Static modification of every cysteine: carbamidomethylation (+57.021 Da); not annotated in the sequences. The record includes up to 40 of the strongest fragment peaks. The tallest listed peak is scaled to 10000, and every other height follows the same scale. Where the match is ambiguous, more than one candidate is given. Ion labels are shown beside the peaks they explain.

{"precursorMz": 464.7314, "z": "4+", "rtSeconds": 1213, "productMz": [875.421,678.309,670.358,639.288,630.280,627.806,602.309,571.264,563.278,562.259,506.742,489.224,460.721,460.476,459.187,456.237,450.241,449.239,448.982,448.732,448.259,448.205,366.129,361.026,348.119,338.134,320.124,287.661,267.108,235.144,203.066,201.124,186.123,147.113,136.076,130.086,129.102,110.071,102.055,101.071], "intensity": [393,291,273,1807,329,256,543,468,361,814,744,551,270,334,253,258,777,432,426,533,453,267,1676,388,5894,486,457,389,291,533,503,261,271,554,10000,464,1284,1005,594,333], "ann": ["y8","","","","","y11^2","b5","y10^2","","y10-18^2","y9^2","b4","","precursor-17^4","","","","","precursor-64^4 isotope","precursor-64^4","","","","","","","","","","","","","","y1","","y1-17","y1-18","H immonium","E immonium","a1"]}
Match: QRGM[Oxidation]IIEHEGDRPSSK
Reliability: strong
PTMs: oxidation on M4
Elemental formula: C75H126N26O27S
Error: -2.2 ppm
Explained intensity: 26%
Source protein: Sodium/calcium exchanger 1 (SLC8A1, P32418)
Measured neutral mass: 1854.896 Da

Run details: Material from Homo sapiens was analysed. Sample details: material: brain; extract: sarkosyl-insoluble fraction; method: label-free LC-MS/MS, Q Exactive Plus. The digest was prepared with trypsin. Fragmentation: HCD.